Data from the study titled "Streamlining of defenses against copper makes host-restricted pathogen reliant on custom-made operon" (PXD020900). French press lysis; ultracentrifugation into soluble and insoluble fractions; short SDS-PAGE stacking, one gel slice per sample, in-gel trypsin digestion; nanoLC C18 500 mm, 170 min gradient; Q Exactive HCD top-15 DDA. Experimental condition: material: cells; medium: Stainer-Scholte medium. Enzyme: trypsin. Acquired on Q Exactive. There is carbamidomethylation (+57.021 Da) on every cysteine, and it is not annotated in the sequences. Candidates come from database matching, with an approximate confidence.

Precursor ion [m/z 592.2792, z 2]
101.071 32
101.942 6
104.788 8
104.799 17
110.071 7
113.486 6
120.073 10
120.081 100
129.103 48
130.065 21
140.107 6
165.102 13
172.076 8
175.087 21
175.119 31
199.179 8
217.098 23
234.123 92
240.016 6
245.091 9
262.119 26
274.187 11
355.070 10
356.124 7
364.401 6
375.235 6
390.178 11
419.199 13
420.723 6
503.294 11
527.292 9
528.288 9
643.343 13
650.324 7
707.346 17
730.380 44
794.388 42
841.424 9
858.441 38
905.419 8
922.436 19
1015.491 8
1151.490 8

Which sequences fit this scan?
#1 NFQSGM[Oxidation]QTVR, confident

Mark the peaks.
101.071 (imm(Q)); 120.081 (imm(F)); 175.119 (y1); 234.123 (a2); 245.091 (b2-NH3); 262.119 (b2); 274.187 (y2); 375.235 (y3); 390.178 (b3); 503.294 (y4); 650.324 (y5); 707.346 (y6); 730.380 (y7-CH4SO); 794.388 (y7); 858.441 (y8-CH4SO); 905.419 (y8-NH3); 922.436 (y8)